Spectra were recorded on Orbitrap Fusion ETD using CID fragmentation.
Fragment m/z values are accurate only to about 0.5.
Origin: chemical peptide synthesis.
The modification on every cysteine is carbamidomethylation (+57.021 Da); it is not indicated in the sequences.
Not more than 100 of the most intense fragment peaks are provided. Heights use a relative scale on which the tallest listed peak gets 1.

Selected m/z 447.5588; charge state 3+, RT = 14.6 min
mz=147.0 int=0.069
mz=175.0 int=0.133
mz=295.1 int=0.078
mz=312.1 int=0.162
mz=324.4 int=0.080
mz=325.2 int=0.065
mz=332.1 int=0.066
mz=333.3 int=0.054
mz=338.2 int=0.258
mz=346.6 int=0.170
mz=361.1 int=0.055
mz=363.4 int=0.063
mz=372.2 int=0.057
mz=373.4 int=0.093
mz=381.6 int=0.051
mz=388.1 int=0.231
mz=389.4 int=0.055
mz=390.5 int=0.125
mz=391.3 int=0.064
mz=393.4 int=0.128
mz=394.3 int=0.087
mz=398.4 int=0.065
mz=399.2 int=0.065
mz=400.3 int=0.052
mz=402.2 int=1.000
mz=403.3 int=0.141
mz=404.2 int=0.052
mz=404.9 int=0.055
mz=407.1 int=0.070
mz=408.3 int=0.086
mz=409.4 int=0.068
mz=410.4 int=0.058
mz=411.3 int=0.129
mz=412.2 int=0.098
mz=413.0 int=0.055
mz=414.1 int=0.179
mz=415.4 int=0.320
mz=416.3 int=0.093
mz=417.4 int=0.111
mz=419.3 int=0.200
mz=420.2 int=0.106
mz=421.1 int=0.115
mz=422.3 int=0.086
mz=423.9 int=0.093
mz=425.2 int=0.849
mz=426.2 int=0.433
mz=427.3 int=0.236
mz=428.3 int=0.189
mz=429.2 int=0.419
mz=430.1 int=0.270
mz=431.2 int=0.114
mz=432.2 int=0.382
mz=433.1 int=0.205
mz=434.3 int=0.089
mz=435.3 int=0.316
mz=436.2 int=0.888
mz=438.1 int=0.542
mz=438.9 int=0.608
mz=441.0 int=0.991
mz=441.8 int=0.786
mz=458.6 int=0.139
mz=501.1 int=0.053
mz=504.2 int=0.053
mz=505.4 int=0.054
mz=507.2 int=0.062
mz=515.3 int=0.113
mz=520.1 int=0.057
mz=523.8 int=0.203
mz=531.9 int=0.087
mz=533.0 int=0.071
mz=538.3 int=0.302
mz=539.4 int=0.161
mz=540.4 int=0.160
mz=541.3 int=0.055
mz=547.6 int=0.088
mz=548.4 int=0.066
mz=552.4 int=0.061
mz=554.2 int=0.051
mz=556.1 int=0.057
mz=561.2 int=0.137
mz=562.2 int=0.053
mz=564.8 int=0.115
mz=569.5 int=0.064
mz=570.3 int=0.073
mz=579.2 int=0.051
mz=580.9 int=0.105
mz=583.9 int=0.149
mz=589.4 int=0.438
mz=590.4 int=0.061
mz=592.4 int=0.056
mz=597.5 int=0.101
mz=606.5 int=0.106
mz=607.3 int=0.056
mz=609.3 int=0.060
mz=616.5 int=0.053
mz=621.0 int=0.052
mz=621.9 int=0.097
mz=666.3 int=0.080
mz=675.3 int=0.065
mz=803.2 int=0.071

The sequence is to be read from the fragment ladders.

Precursor m/z 447.5588, charge 3+, neutral mass 1339.655 Da.

y ladder, read from the C-terminal end, beginning with water plus a proton (19.018):
y1 175.0: +156.0 = R
y2 312.1: +137.1 = H
y3 425.2: +113.1 = L/I
y4 538.3: +113.1 = L/I
y5 666.3: +128.0 = K/Q
Intact peptide (MH+) less the final y ion: 674.4 = residues not identified by this step

The b-ion series, read from the N-terminus, with a start of 1.007 (one proton):
b 432.2: +431.2 = residues not identified by this step
b 561.2: +129.0 = E
b 675.3: +114.1 = N
b 803.2: +127.9 = K/Q

Reading, N- to C-terminus: <431.2>EN(K/Q)LLHR (unresolved stretches are given as masses). Each L may be isoleucine.

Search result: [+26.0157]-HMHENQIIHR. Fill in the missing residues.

The gap of 431.2 is [+26.0157]-HMH, calculated 431.174.
Calculated mass 1339.657 Da; observed 1339.655 Da.

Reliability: fairly confident
Peak assignments:
175.0,y1
312.1,y2
338.2,b5^2+
402.2,b6^2+
414.1,b3-H2O
425.2,y3
432.2,b3
458.6,b7^2+
523.8,y8^2+
538.3,y4
561.2,b4
562.2,b4 isotope
583.9,b9^2+
589.4,y9^2+
666.3,y5
675.3,b5
803.2,b6